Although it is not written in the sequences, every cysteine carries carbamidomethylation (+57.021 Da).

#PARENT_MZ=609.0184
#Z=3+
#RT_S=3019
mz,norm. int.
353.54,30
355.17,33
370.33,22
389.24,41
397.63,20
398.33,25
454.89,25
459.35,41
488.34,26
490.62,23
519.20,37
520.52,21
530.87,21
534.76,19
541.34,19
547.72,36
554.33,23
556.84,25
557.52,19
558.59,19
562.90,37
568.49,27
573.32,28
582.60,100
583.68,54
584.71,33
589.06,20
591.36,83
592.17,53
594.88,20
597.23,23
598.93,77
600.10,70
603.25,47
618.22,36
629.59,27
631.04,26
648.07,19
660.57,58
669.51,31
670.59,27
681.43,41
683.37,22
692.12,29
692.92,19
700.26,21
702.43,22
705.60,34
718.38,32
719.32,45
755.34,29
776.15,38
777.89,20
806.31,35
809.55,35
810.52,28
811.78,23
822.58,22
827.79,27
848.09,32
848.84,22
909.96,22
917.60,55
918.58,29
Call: LAGGVAVIQVGAATEVELK (prob. 90%)
Calculated mass: 1824.0357 Da; Backbone bonds with an ion: 8 of 18; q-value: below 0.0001; Precursor neutral mass: 1824.033 Da; Order not shown by the fragments: L1-V5, A6-V7, G11-A13, T14-E15, E17-K19
Annotated peaks: 389.24 [y3], 398.33 [b5], 454.89 [b10++], 459.35 [y9++], 488.34 [y4], 554.33 [b13++], 603.25 [precursor-H2O+++], 629.59 [y12++], 660.57 [b15-H2O++], 669.51 [b15++], 681.43 [b8], 718.38 [y6], 809.55 [b9], 917.60 [y9], 918.58 [y9 iso1]

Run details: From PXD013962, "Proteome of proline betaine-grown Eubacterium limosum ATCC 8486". The sample analysed here came from Eubacterium limosum. The study asks which enzymes let the human gut acetogen Eubacterium limosum demethylate proline betaine to N-methyl proline. Cells grown on defined medium with proline betaine were profiled by proteomics, and the proteomes were compared with lactate-grown cells to find the proline betaine:tetrahydrofolate methyltransferase system. Anaerobic cultures harvested at OD600 0.45; cryogrinding, RIPA and urea/thiourea lysis, TCA precipitation, trypsin digestion; 2D LC (high-pH C18, 8 fractions, then low-pH C18) on Orbitrap Fusion with CID/ETD ion-trap MS2. Sample details: strain: ATCC 8486; material: cells; medium: defined medium with 50 mM proline betaine; treatment: growth substrate proline betaine. Peptides were produced with trypsin as the protease. Acquisition instrument: Orbitrap Fusion. Fragment tolerance: 0.5 m/z.